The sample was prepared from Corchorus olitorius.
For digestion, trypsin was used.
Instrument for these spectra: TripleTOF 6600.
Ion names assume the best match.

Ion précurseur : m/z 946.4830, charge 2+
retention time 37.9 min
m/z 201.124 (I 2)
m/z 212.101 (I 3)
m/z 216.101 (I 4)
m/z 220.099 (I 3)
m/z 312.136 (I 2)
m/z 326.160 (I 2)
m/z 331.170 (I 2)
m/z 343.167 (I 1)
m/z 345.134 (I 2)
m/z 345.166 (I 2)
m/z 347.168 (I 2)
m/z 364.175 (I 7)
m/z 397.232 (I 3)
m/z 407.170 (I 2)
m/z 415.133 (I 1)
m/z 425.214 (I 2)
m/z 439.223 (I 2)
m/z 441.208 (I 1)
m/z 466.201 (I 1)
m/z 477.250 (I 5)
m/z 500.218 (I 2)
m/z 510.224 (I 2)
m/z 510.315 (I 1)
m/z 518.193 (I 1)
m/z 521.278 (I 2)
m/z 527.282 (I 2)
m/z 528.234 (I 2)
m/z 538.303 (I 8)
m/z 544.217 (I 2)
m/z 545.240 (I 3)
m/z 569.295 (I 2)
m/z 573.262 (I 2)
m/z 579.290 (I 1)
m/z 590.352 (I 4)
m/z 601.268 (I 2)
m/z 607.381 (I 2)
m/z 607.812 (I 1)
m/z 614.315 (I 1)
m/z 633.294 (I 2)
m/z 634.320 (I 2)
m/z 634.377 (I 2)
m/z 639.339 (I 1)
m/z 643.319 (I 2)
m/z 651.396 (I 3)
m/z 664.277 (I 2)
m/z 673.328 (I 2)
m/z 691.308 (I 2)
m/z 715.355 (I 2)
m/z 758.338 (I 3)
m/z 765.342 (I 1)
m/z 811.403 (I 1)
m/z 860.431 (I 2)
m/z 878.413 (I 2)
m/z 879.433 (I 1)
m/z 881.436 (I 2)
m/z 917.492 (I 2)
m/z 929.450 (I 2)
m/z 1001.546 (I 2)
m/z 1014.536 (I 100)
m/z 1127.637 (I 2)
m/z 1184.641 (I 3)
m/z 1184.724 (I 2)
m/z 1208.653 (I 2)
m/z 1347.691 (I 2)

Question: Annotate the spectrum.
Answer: 364.175 -> y3 +C[Carbamidomethyl]GK, 477.250 -> y4 +L, 590.352 -> y5 +L, 917.492 -> y8 +NNV, 1014.536 -> y9 +P, 1127.637 -> y10 +I, 1184.641 -> y11 +G, 1347.691 -> y12 +Y, 201.124 -> b2 +SL, 545.240 -> b5 +TNE, 765.342 -> b7 +YG, 878.413 -> b8 +I, 528.234 -> b5-NH3, 691.308 -> b6-NH3, 860.431 -> b8-H2O, 212.101 -> int. PN, 216.101 -> int. TN, 425.214 -> int. PNNV, 538.303 -> int. PNNVL

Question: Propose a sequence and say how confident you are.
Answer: SLTNEYGIPNNVLLC[Carbamidomethyl]GK
Est. probability: 0.99

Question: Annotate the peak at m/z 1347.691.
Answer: The peak at m/z 1347.691 comes from y12, that is, the last 12 residues (YGIPNNVLLCGK), charge 1+.

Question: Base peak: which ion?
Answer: m/z 1014.536 is identified as y9, representing the last 9 residues (PNNVLLCGK), charge 1+.